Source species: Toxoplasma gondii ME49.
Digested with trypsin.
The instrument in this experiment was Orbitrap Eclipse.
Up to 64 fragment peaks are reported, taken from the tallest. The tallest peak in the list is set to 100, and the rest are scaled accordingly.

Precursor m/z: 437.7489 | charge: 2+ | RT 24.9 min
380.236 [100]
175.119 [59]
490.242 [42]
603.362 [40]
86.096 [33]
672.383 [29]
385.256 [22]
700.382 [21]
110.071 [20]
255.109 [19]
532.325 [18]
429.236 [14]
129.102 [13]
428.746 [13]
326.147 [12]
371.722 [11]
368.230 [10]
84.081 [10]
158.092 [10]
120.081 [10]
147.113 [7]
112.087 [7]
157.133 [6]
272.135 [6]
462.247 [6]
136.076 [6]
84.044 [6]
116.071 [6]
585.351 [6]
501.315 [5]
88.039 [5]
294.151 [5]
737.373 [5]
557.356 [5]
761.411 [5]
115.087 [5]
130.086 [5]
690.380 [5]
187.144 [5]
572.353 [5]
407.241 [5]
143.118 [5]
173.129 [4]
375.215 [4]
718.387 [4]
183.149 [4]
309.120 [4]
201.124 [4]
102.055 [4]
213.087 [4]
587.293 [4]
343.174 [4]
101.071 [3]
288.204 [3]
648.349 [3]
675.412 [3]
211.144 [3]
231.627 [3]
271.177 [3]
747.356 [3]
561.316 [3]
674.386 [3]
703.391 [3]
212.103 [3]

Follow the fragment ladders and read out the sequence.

For precursor m/z 437.7489 and charge 2+: neutral mass 873.483 Da.

With water plus a proton (19.018) as the starting point, the y ladder from the C-terminus reads:
y1 175.119: +156.101 = R
y2 288.204: +113.085 = L/I
y3 385.256: +97.052 = P
y4 532.325: +147.069 = F
y5 603.362: +71.037 = A
Last y -> MH+ (whole peptide): 271.13 = a mass that would fit D + R

b ions: N-terminus first, starting mass one proton (1.007):
b2 272.135: +271.128 = a mass that would fit D + R
b3 343.174: +71.039 = A
b4 490.242: +147.068 = F
b5 587.293: +97.051 = P
b6 700.382: +113.089 = L/I
Interval from the last b ion to the full peptide (MH+ less H2O): 156.10 = R

That gives {271.128}AFPLR; these steps do not settle the rest. L stands for leucine or isoleucine, which have the same mass.

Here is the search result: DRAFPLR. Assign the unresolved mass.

The gap of 271.128 is DR, calculated 271.128.
Peptide mass: 873.482 Da (calculated).

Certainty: high
Marked peaks: L/I immonium = 86.096, a1 = 88.039, R-NH3 immonium = 112.087, F immonium = 120.081, y1-NH3 = 158.092, y1 = 175.119, internal-PL-CO = 183.149, internal-PL = 211.144, b2-NH3 = 255.109, y2-NH3 = 271.177, b2 = 272.135, y2 = 288.204, b5(2+) = 294.151, b3-NH3 = 326.147, b3 = 343.174, y3-NH3 = 368.230, y6-NH3(2+) = 371.722, internal-RAF = 375.215, y6(2+) = 380.236, y3 = 385.256, prec-H2O(2+) = 428.746, prec-NH3(2+) = 429.236, a4 = 462.247, b4 = 490.242, y4 = 532.325, b5 = 587.293, y5 = 603.362, a6 = 672.383, b6 = 700.382